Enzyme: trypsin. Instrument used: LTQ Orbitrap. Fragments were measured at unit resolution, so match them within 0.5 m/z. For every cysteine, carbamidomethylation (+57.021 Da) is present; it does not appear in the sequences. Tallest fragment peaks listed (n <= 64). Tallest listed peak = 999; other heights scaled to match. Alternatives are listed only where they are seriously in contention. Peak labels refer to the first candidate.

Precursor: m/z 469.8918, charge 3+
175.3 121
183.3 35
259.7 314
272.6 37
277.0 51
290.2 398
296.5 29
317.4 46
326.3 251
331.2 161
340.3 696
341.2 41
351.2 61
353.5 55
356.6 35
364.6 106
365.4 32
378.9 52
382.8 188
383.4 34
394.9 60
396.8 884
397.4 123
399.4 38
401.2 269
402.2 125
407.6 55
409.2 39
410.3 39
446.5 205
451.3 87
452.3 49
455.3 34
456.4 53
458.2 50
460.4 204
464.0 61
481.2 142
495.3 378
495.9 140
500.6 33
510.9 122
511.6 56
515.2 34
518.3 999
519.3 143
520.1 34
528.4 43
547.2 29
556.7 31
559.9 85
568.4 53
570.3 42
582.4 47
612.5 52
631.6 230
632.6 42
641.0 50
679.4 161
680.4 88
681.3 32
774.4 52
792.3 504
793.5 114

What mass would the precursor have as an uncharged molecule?
Neutral mass = 3 × (m/z − 1.00728) = 1406.654 Da.

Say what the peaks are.
y1 +R = 175.3; y2 +D = 290.2; y4 +VE = 518.3; y4++ = 259.7; y5 +L = 631.6; y6++ +P = 364.6; b4 = 456.4; b9++ = 495.3; b10++ +E = 559.9; y3-H2O = 401.2; y7-H3PO4++ = 399.4; b7-H3PO4 = 679.4; b7-H3PO4++ = 340.3; b8-H3PO4++ = 396.8; b10-H3PO4++ = 510.9; b11-H3PO4++ = 568.4; y4 M+1 = 519.3; y5 M+1 = 632.6

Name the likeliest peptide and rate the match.
ARLDGS[+79.9663]PLVEDR
Probability correct: 99%
Could also be: -